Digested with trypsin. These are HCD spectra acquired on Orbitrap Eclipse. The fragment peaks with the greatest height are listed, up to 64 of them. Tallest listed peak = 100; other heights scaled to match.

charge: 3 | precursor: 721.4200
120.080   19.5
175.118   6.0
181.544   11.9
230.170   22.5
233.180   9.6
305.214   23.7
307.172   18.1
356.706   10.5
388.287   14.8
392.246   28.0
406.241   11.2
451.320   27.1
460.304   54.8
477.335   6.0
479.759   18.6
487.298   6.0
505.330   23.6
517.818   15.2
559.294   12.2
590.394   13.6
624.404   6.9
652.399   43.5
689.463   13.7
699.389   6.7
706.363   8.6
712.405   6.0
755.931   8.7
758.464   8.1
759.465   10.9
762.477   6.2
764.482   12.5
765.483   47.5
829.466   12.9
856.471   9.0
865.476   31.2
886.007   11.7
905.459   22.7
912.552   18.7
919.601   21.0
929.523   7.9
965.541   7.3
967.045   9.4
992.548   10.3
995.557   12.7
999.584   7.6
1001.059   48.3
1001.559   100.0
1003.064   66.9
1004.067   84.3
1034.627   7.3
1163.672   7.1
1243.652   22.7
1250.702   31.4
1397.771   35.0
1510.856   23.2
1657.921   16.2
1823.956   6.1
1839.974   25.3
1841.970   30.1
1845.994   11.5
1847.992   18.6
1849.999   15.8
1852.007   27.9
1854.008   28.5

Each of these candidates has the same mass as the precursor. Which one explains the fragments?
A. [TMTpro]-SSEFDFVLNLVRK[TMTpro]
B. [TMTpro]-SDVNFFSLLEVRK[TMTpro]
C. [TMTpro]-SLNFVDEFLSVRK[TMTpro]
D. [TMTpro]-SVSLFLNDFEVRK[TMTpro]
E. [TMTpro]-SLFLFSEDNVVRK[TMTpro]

E, peptide [TMTpro]-SLFLFSEDNVVRK[TMTpro].

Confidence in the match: 0.99
Ions assigned: 120.08 imm F | 305.21 cleaved tag | 392.25 b1 | 451.32 y1 | 460.30 y5(2+) | 477.34 a2 | 505.33 b2 | 517.82 y6(2+) | 590.39 y2-NH3 | 624.40 a3 | 652.40 b3 | 689.46 y3-NH3 | 699.39 y9(2+) | 755.93 y10(2+) | 765.48 b4 | 829.47 y11(2+) | 856.47 b12(2+) | 886.01 y12(2+) | 912.55 b5 | 919.60 y5 | 999.58 b6 | 1034.63 y6 | 1163.67 y7 | 1243.65 b8 | 1250.70 y8 | 1397.77 y9 | 1510.86 y10 | 1657.92 y11